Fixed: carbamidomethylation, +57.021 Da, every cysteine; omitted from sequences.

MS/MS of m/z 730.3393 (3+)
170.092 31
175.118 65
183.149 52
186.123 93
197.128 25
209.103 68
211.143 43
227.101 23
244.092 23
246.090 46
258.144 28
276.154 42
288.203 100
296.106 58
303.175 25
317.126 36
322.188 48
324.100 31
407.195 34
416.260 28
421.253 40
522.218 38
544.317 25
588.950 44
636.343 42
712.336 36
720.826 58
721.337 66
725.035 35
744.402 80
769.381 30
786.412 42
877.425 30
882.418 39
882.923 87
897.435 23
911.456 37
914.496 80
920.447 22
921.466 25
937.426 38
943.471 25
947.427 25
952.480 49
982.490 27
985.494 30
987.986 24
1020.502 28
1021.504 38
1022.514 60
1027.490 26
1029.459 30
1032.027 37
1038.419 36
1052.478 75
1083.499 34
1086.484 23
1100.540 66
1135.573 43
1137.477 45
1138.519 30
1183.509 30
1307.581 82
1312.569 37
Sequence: NMALDMGNEIDAQNQQIQR - confident
Mods: none
Formula: C87H145N29O33S2
Theoretical neutral mass: 2188.0001 Da
Cleavages seen: 8 of 18
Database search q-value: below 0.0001
Labelled peaks: 1100.540 [y9]; 175.118 [y1]; 246.090 [b2]; 786.412 [y6]; 317.126 [b3]; 1029.459 [y18-NH3^2]; 416.260 [y3]; 544.317 [y4]; 303.175 [y2]

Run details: Species sampled: Cricetulus griseus. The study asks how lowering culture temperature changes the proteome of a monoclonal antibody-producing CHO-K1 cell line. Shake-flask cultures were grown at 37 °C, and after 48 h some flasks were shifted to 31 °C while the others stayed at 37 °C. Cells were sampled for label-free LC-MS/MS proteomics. Recorded for this sample: strain: CHO-K1 (monoclonal antibody producing); material: cells; medium: SFM-II; treatment: 37 °C (no shift). The digestion used trypsin. MS2 spectra: HCD, acquired on Orbitrap Eclipse.